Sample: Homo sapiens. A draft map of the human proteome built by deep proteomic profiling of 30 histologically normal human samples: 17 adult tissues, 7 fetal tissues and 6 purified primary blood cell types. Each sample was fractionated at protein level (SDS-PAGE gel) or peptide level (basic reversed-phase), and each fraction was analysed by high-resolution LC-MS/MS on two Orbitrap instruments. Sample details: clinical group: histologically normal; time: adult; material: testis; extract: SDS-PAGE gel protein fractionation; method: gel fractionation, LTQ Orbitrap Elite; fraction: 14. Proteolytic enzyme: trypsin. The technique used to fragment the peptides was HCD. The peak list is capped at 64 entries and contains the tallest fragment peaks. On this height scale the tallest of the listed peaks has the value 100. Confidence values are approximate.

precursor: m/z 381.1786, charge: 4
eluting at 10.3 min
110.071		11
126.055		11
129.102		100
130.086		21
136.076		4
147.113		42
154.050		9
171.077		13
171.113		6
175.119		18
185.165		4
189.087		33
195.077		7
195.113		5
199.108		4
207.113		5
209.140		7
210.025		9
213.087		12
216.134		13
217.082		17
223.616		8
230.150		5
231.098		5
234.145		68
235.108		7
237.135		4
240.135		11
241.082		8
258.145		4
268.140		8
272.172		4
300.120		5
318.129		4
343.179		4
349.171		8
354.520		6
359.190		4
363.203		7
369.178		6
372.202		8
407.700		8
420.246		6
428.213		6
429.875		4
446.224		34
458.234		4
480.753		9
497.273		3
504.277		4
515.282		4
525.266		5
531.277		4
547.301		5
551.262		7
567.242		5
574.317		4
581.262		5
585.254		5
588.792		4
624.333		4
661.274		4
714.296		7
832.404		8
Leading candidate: SEEN(deam)TKEEKPDSK
Estimated confidence: 0.99
Next best: none close
Chemical formula: C61H100N16O29
Calculated monoisotopic mass: 1520.6842 Da
Precursor mass error: +0.7 ppm
Intensity explained: 66%
Backbone bonds with an ion: 10 of 12
Measured neutral mass: 1520.685 Da
Annotation:
ion	m/z
y(1)-H2O	129.102
y(1)-NH3	130.086
y(1)	147.113
a(2)	189.087
internal PD	213.087
y(2)-H2O	216.134
b(2)	217.082
y(4)++	223.616
internal TK	230.150
y(2)	234.145
internal KE-H2O	240.135
internal KE	258.145
internal PDS	300.120
a(3)	318.129
y(6)-H2O++	343.179
y(3)	349.171
y(9)+++	354.520
internal TKE	359.190
y(7)-H2O++	407.700
y(4)-H2O	428.213
y(4)	446.224
y(8)++	480.753
internal KEEK	515.282
y(9)++	531.277
y(5)	574.317
y(10)++	588.792
y(7)	832.404